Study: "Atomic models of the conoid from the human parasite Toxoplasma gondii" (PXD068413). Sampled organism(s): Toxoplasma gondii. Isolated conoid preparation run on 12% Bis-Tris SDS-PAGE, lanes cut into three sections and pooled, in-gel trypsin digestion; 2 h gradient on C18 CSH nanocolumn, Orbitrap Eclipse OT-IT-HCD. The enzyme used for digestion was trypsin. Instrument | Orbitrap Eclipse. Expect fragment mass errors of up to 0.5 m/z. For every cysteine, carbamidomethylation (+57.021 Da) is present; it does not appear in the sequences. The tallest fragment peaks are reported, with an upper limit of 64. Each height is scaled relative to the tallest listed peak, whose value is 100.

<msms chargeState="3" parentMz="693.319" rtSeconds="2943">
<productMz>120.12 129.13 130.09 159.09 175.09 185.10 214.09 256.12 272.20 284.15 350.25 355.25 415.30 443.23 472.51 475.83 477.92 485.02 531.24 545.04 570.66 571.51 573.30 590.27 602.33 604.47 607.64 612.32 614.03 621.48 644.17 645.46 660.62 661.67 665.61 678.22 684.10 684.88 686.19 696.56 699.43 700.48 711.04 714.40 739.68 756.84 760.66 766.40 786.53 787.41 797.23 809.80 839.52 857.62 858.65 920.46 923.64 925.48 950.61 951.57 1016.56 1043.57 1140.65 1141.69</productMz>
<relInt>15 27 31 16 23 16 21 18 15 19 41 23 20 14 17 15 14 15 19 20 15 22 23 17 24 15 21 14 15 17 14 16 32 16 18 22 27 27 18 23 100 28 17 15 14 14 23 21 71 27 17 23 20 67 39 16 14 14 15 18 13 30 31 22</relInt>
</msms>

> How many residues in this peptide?
19 residues in total.

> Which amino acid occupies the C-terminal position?
Residue: arginine (R).

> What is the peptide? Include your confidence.
VNASAM[Oxidation]SCTPWASPAVQER (confidence 0.99)

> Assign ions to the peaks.
159.09 is imm W, 175.09 is y_1, 214.09 is b_2, 350.25 is y_6(2+), 355.25 is b_4-17, 415.30 is a_5 or y_3-17, 443.23 is b_5, 531.24 is y_4, 573.30 is b_6-17, 590.27 is b_6, 602.33 is y_5, 621.48 is y_11(2+), 699.43 is y_6, 700.48 is y_6 iso1, 786.53 is y_7, 787.41 is y_7 iso1, 839.52 is y_8-18, 857.62 is y_8, 858.65 is y_8 iso1, 1043.57 is y_9, 1140.65 is y_10, 1141.69 is y_10 iso1

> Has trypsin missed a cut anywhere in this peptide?
It has none.

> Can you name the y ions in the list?
y1, y4, y5, y6, y7, y8, y9, y10 and y11.

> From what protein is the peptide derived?
Alveolin domain containing intermediate filament IMC3 (ALV3, A0A125YIN2), residues 514 to 532.